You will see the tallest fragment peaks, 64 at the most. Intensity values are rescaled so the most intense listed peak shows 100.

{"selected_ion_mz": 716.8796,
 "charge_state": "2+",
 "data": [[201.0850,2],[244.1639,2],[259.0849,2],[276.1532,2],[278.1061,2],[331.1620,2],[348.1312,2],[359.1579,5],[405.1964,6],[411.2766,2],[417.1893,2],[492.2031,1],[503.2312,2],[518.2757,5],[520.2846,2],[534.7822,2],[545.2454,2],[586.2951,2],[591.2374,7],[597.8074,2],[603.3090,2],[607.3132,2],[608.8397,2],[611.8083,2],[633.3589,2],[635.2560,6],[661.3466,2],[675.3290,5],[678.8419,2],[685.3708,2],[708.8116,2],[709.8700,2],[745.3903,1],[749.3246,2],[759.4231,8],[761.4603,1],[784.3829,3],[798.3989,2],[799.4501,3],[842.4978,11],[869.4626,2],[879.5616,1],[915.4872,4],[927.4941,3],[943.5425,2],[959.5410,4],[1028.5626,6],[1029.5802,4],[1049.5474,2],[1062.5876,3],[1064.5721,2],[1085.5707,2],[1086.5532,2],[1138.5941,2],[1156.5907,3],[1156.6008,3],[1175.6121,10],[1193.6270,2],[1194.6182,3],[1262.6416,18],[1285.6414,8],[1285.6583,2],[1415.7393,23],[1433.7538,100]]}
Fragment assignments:
276.1532,y2
405.1964,y3
518.2757,y4
759.4231,y6
959.5410,y7
1175.6121,y9
1262.6416,y10
915.4872,b8
1028.5626,b9
784.3829,b7-H2O
Leading candidate: GISDTK[Lactyl]QLIEEK
Assignment confidence: 0.90
Mods: lactylation on K6
Formula: C61H105N15O24
Calculated monoisotopic mass: 1431.7457 Da
Backbone bonds with an ion: 7 of 11
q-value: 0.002
Protein: Kynurenine/alpha-aminoadipate aminotransferase, mitochondrial (Aadat, Q9WVM8)
Protein positions: 362-373
Precursor neutral mass: 1431.745 Da
Order not fixed by the main ion series: G1-I2, D4-T5, Q7-L8, E11-K12

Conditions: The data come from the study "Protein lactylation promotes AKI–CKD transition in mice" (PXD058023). Sample source (organism): Mus musculus. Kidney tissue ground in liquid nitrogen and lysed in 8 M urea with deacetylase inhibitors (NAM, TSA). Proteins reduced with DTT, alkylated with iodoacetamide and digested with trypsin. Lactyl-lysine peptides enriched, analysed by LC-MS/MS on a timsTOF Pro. Sample conditions: material: kidney. Proteins were subjected to digestion with trypsin. Mass spectrometer: timsTOF Pro. The peak lists were processed by MaxQuant, which moves fragments of known charge to their 1+ m/z.